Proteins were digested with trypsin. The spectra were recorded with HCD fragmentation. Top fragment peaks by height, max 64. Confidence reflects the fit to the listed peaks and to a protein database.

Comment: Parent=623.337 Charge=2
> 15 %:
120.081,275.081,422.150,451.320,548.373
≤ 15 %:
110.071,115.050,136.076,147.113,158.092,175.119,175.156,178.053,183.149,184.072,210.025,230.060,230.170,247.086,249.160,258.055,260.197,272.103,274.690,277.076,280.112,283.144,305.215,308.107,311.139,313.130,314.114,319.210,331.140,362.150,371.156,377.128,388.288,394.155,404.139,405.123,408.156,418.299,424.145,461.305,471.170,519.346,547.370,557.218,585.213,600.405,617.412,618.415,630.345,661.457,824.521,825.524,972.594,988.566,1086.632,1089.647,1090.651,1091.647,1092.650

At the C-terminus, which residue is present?
K = lysine.

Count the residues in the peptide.
Number of residues: 7.

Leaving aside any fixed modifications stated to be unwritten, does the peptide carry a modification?
Yes. The peptide carries the following: carbamidomethylation on C2 and a TMTpro tag on K7.

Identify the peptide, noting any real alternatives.
  NC(cam)FYIPK(tmtpro), probability 98%

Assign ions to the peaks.
120.08 (imm. F); 136.08 (imm. Y); 247.09 (a2); 258.06 (b2-NH3); 275.08 (b2); 280.11 (internal C(cam)F-CO); 283.14 (internal FY-CO); 305.22 (intact tag); 308.11 (internal C(cam)F); 311.14 (internal FY); 394.16 (a3); 404.14 (b3-H2O); 405.12 (b3-NH3); 422.15 (b3); 451.32 (y1); 471.17 (internal C(cam)FY); 548.37 (y2); 557.22 (a4); 585.21 (b4); 661.46 (y3); 824.52 (y4)

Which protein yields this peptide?
Kynureninase (Kynu, Q9CXF0, Mus musculus), residues 44 to 50.

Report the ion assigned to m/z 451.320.
The peak at m/z 451.320 comes from y1, that is, the last residue (K), charge 1+.

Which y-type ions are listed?
y1, y2, y3 and y4.